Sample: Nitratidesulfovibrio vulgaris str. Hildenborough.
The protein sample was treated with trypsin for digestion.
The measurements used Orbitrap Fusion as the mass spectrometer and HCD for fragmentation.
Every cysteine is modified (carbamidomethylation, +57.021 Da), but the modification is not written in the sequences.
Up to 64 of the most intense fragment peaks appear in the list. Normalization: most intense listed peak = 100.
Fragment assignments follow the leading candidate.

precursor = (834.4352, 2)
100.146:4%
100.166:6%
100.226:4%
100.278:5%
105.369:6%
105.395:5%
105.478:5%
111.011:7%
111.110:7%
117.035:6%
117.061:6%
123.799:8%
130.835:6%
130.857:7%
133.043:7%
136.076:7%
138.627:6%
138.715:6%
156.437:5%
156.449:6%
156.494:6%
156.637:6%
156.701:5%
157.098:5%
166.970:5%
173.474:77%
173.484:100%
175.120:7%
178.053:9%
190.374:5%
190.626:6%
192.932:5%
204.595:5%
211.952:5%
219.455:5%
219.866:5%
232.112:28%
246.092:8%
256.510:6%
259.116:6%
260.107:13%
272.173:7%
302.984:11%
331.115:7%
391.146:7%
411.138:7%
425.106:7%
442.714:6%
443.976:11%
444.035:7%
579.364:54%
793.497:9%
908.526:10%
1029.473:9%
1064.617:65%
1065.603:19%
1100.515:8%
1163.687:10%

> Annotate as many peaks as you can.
{"y1 +R": 175.120, "y2 +P": 272.173, "y5 +PPL": 579.364, "y7 +TL": 793.497, "y8 +D": 908.526, "y10 +GV": 1064.617, "y11 +V": 1163.687, "b2 +CV": 260.107, "b3 +M": 391.146, "a1": 133.043, "a2": 232.112}

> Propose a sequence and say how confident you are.
CVMNVGVDTLPPLPR (99%)

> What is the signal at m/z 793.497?
The signal at m/z 793.497 corresponds to y7, namely the last 7 residues (TLPPLPR), charge 1+.